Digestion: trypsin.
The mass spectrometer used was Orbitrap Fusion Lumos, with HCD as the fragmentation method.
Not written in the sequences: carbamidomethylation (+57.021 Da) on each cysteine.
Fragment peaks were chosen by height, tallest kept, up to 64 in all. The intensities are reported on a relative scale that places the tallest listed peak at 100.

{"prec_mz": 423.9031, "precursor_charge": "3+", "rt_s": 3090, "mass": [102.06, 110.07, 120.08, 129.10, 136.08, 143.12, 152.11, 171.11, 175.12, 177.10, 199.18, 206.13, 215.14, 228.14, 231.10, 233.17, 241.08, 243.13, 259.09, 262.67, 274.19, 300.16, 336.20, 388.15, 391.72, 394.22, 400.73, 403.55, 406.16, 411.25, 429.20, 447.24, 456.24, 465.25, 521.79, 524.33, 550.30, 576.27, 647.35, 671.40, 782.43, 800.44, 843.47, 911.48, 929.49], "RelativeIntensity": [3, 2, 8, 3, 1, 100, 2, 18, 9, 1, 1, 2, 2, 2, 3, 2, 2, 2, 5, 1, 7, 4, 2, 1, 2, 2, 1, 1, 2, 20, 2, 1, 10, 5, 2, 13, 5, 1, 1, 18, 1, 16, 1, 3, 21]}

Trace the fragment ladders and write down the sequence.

Precursor record: m/z 423.9031 | charge 3+ | neutral mass 1268.687 Da.

Reading the y ions from the C-terminus, with water plus a proton (19.018) as the start:
y1 175.12: +156.10 = R
y2 274.19: +99.07 = V
y3 411.25: +137.06 = H
y4 524.33: +113.08 = L/I
y5 671.40: +147.07 = F
y6 800.44: +129.04 = E
y7 929.49: +129.05 = E
End of the y ladder to MH+: 340.20 = an unread stretch

Stepping through the b ions from the N-terminus, beginning from a proton (1.007):
b2 171.11: +170.10 = possibly A + V, or G + L/I
b3 228.14: +57.03 = G

Joining the ladders at b 228.14 and y 929.49: 113.07 = L/I

Combined: (170.10 Da)GLEEFLHVR. These steps give only the mass of each gap. Leu and Ile weigh the same, so both are written L.

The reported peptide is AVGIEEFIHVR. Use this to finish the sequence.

AV accounts for the 170.10 gap (calc. 170.106).
The peptide's calculated mass is 1268.688 Da.

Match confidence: secure, 99%
Peak annotations:
175.12 → y1
274.19 → y2
411.25 → y3
206.13 → y3^2+
524.33 → y4
262.67 → y4^2+
671.40 → y5
336.20 → y5^2+
800.44 → y6
400.73 → y6^2+
929.49 → y7
465.25 → y7^2+
521.79 → y8^2+
550.30 → y9^2+
171.11 → b2
228.14 → b3
394.22 → y3-17
782.43 → y6-18
391.72 → y6-18^2+
911.48 → y7-18
456.24 → y7-18^2+
143.12 → a2
215.14 → internal-IE-28
231.10 → internal-EE-28
241.08 → internal-EE-18
243.13 → internal-IE
259.09 → internal-EE
300.16 → internal-GIE
388.15 → internal-EEF-18
406.16 → internal-EEF
429.20 → internal-GIEE
102.06 → Imm-E
110.07 → Imm-H
120.08 → Imm-F